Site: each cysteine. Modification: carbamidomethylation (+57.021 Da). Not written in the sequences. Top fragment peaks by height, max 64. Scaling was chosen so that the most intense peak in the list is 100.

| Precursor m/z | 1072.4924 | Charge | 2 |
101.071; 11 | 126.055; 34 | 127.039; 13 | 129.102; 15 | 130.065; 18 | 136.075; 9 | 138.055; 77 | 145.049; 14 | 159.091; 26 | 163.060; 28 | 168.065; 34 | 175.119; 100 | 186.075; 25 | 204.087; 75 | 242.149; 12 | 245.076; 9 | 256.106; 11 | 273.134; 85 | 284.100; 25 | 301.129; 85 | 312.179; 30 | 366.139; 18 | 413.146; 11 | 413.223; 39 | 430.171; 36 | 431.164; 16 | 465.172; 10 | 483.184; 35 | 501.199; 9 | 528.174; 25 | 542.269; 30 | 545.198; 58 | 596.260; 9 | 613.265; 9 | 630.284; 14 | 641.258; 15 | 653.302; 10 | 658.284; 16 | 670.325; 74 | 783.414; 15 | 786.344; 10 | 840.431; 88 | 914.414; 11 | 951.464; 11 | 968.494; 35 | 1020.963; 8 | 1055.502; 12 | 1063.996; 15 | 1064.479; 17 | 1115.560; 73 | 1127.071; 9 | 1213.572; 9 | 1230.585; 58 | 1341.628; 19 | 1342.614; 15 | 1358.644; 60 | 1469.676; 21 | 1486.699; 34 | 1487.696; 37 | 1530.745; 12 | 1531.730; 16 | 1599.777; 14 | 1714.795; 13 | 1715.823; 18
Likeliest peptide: NWEDLQQDFQGIQETHR
Certainty: very high, 99%
Chemical formula: C92H134N28O32
Theoretical neutral mass: 2142.9719 Da
Explained intensity: 69%
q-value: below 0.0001
Protein match: Transmembrane protein 120A (Tmem120a, Q8C1E7)
Protein positions: 15-31
Residues whose order the peaks leave open: N1-W2
Ions assigned:
* 101.071 = imm(Q)
* 159.091 = imm(W)
* 175.119 = y1
* 242.149 = int(LQ)
* 245.076 = int(ED)
* 273.134 = a2
* 284.100 = b2-NH3
* 301.129 = b2
* 312.179 = y2
* 413.146 = b3-NH3
* 413.223 = y3
* 430.171 = b3
* 528.174 = b4-NH3
* 542.269 = y4
* 545.198 = b4
* 630.284 = a5
* 641.258 = b5-NH3
* 653.302 = y5-NH3
* 658.284 = b5
* 670.325 = y5
* 783.414 = y6
* 786.344 = b6
* 840.431 = y7
* 914.414 = b7
* 951.464 = y8-NH3
* 968.494 = y8
* 1063.996 = p-NH3(2+)
* 1115.560 = y9
* 1213.572 = y10-NH3
* 1230.585 = y10
* 1341.628 = y11-NH3
* 1358.644 = y11
* 1469.676 = y12-NH3
* 1486.699 = y12
* 1487.696 = y12 13C
* 1599.777 = y13
* 1714.795 = y14

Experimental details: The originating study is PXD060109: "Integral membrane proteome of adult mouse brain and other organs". Sample origin: Mus musculus. Experimental condition: genotype: wild type; material: intestine; extract: integral membrane fraction (carbonate-extracted); time: adult. Proteins were subjected to digestion with trypsin.